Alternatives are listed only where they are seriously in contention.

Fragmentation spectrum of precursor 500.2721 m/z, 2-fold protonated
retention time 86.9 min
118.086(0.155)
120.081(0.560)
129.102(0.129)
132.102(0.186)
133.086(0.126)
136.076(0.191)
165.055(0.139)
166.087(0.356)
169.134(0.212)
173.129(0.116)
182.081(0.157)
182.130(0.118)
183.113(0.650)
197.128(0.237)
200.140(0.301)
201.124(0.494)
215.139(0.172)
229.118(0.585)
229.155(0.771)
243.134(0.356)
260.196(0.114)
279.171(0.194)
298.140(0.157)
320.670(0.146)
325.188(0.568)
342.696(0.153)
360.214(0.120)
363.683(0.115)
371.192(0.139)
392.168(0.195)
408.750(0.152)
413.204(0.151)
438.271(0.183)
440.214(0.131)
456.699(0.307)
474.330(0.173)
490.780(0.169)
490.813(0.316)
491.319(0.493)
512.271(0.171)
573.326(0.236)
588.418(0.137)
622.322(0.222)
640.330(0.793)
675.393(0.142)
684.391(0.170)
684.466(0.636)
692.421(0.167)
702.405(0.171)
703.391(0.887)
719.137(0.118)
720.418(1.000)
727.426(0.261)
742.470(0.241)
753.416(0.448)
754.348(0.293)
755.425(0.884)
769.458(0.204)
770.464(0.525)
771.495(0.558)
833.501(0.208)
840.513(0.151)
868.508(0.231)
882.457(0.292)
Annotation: 118.086 is y1; 173.129 is a2; 183.113 is b2-H2O; 201.124 is b2; 229.118 is y2-H2O; 298.140 is b3-H2O; 325.188 is internal PVQ; 360.214 is y3; 371.192 is internal QLE; 413.204 is b4; 438.271 is internal PVQL; 440.214 is internal DPVQ; 512.271 is b5; 622.322 is b6-H2O; 640.330 is b6; 684.391 is y6; 753.416 is b7; 882.457 is b8
Potential peptides:
* LSDPVQLEV (confidence 99%)
Mods: none; Elemental formula: C44H74N10O16; Calculated monoisotopic mass: 998.5284 Da; Mass error: +1.2 ppm; Explained intensity: 29%; Cleavages seen: 7 of 8; Precursor neutral mass: 998.530 Da

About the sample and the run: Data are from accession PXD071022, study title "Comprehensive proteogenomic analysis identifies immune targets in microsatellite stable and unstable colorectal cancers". Source species: Homo sapiens. Recorded for this sample: material: primary tumor tissue (colon); clinical group: colorectal adenocarcinoma; extract: HLA class I peptides (W6/32 immunoprecipitation). No enzymatic digestion preceded the measurement of these peptides. These spectra were measured on Orbitrap Ascend.